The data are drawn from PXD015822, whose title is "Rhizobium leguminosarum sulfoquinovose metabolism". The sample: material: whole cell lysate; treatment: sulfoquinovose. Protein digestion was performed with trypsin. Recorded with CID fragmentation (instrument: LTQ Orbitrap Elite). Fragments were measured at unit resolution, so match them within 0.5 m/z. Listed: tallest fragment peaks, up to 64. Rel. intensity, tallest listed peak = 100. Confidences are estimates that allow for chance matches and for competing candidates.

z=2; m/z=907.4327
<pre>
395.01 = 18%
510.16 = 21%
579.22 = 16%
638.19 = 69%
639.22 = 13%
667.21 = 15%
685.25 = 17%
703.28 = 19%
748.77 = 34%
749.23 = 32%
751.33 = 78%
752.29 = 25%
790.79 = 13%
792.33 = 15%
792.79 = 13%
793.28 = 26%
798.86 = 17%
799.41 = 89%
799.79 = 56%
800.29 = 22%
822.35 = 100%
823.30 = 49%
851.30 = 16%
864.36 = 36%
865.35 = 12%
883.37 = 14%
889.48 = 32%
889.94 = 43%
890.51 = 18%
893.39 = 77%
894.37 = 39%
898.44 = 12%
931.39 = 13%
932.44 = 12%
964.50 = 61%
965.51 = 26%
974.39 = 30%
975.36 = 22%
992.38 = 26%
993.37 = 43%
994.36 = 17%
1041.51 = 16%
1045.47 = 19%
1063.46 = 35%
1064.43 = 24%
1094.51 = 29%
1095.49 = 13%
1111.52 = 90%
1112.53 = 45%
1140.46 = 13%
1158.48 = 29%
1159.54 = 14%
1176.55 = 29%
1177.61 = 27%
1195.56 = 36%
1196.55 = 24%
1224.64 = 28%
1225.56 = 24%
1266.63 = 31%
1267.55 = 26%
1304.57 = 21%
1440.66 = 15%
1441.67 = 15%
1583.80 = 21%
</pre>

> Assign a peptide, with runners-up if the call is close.
GSASASEIFAAAIQDYGR (prob. 90%)

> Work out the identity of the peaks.
822.35,y7
1111.52,y10
751.33,y6
893.39,y8
638.19,y5
964.50,y9
799.79,y15²⁺
823.30,y7 isotope
1112.53,y10 isotope
894.37,y8 isotope
1063.46,b12
974.39,b11-H2O
1176.55,b13
1094.51,y10-NH3
1158.48,b13-H2O
1224.64,y11
1177.61,b13 isotope
992.38,b11
965.51,y9 isotope
752.29,y6 isotope
1064.43,b12 isotope
1225.56,y11 isotope
975.36,b11-H2O isotope
510.16,y4
1304.57,b14
703.28,b8
1045.47,b12-H2O
685.25,b8-H2O
1441.67,y13 isotope
1440.66,y13
1159.54,b13-H2O isotope
639.22,y5 isotope
1095.49,y10-NH3 isotope
898.44,prec-H2O²⁺

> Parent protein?
Tail-specific protease (A4A59_15240, A0A154IKH7, Rhizobium leguminosarum), residues 462 to 479 (shared; other genes: 20).

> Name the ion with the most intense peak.
m/z: 822.35 | Ion: y7 | Description: the last 7 residues (AIQDYGR), charge 1+

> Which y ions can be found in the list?
y4, y5, y6, y7, y8, y9, y10, y11, y13 and y15.